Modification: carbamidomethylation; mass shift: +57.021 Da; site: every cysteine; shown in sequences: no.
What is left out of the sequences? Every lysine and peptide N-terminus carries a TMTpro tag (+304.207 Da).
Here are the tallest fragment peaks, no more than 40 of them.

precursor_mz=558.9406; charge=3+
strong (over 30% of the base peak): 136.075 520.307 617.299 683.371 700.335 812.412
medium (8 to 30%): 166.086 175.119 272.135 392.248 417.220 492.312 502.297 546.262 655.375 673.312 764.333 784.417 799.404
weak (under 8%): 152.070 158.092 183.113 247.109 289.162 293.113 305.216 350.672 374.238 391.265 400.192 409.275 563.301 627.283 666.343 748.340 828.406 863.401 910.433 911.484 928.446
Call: SQYEVM(ox)AEQNR
Conf.: almost certain, 99%
Modified residues: oxidation on M6
Elemental formula: C63[13C]7H112N18[15N]2O25S
Theoretical neutral mass: 1673.8004 Da
Mass error: -0.2 ppm
Share of listed intensity explained: 88%
Cleavages seen: 10 of 10
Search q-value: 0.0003
Protein match: Keratin, type I cytoskeletal 19 (KRT19, P08727)
Species: Homo sapiens
Precursor neutral mass: 1673.800 Da
Marked peaks: 175.119 y1 +R; 289.162 y2 +N; 417.220 y3 +Q; 546.262 y4 +E; 617.299 y5 +A; 764.333 y6 +M(ox); 863.401 y7 +V; 392.248 b1 +S; 520.307 b2 +Q; 683.371 b3 +Y; 812.412 b4 +E; 911.484 b5 +V; 158.092 y1-NH3; 272.135 y2-NH3; 400.192 y3-NH3; 700.335 y6-CH4SO; 799.404 y7-CH4SO; 928.446 y8-CH4SO; 502.297 b2-H2O; 666.343 b3-NH3; 492.312 a2; 655.375 a3; 784.417 a4; 247.109 internal VM(ox); 293.113 internal YE; 136.075 Imm-Y; 305.216 whole tag

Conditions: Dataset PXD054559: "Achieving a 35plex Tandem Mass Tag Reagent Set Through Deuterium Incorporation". The origin of the sample is Homo sapiens. The sample: material: cells. The digestion used trypsin. Fragmentation was done with HCD.